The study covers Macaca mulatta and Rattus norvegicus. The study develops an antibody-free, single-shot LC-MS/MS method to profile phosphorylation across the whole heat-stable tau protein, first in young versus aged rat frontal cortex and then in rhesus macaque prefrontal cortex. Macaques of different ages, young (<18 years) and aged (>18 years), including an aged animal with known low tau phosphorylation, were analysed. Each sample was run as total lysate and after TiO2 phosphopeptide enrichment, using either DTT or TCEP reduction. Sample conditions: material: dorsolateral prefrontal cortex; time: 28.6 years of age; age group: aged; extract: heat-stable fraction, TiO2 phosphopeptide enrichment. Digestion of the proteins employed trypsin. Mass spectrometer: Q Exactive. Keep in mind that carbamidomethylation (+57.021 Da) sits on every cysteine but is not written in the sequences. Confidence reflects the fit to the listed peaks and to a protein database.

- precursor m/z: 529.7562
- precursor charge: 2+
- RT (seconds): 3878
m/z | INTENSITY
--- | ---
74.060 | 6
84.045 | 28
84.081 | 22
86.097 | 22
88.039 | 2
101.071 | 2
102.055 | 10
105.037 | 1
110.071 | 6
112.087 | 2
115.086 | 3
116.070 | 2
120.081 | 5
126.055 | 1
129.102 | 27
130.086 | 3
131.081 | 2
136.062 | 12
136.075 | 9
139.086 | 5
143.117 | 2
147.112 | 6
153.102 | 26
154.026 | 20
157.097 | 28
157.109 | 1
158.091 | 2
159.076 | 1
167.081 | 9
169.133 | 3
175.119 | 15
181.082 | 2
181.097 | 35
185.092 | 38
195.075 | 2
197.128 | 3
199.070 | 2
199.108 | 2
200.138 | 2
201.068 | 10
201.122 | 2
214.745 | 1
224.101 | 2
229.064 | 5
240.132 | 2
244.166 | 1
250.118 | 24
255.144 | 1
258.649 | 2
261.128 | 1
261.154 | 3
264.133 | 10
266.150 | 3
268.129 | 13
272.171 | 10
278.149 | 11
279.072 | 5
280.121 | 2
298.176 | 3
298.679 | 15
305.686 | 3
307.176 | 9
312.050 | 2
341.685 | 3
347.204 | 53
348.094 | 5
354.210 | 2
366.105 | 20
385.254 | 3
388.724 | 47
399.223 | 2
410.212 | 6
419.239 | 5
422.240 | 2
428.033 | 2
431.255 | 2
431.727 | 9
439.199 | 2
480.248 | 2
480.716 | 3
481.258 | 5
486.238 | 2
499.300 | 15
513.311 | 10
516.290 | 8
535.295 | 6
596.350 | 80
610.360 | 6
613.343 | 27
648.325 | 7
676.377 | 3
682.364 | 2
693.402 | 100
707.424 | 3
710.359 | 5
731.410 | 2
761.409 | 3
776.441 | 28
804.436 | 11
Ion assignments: L/I immonium (86.10) | R-NH3 immonium (112.09) | a2 (157.10) | y1-H2O (157.11) | y1-NH3 (158.09) | b2-H2O (167.08) | y1 (175.12) | b2 (185.09) | y2-NH3 (255.14) | b3-H3PO4 (268.13) | y2 (272.17) | internal PT(+79.97) (279.07) | y5++ (298.68) | y6++ (347.20) | b3-H2O (348.09) | b3 (366.11) | y3 (385.25) | y7-H3PO4++ (388.72) | internal PPNL (422.24) | y8++ (486.24) | y4 (499.30) | y5 (596.35) | y6-NH3 (676.38) | y6 (693.40) | y7-H3PO4 (776.44)
Likeliest peptide: SPT(+79.97)PPNLPR
Match confidence: very strong, 99%
Modified residues: phosphorylation on T3; Share of listed intensity explained: 52%; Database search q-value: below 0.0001; Observed mass: 1057.498 Da